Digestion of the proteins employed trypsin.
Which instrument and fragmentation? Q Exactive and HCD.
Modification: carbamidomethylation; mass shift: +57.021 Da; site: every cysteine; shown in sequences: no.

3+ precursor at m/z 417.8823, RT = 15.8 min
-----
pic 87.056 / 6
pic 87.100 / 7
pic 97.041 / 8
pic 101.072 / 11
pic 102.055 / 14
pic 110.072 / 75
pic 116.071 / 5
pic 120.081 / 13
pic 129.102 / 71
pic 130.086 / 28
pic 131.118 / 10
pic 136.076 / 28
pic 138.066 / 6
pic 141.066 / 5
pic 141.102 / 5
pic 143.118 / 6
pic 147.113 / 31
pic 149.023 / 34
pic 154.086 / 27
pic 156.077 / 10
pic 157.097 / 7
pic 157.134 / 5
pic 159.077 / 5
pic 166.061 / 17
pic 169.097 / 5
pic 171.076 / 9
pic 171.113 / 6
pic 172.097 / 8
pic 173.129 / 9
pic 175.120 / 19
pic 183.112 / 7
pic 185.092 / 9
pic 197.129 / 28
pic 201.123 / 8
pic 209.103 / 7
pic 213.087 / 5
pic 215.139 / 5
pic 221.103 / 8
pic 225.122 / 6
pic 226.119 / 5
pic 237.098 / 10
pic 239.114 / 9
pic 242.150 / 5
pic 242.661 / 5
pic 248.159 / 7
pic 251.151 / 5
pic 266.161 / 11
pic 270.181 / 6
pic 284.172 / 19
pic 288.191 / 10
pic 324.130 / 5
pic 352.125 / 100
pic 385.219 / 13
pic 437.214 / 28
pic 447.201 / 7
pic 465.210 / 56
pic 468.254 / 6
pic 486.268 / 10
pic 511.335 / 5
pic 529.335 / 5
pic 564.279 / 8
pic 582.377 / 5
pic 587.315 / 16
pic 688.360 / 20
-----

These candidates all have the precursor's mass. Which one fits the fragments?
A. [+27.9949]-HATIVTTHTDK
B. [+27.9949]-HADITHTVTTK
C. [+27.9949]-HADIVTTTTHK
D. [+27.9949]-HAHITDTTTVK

Answer: C
How many b and y ions does each candidate match? 4 for A, 6 for B, 11 for C and 3 for D.

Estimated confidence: highly likely, 85%
Peak annotations: {"y1": 147.113, "y2": 284.172, "y3": 385.219, "y4": 486.268, "y5": 587.315, "y6": 688.360, "b1": 166.061, "b2": 237.098, "b3": 352.125, "b4": 465.210, "b5": 564.279, "y1-18": 129.102, "y1-17": 130.086, "y2-18": 266.161, "y4-18": 468.254, "b4-18": 447.201, "a1": 138.066, "a2": 209.103, "a3": 324.130, "a4": 437.214, "int VT-28": 173.129, "int VT-18": 183.112, "int VT": 201.123, "int TH-18": 221.103, "int TH": 239.114, "imm(H)": 110.072}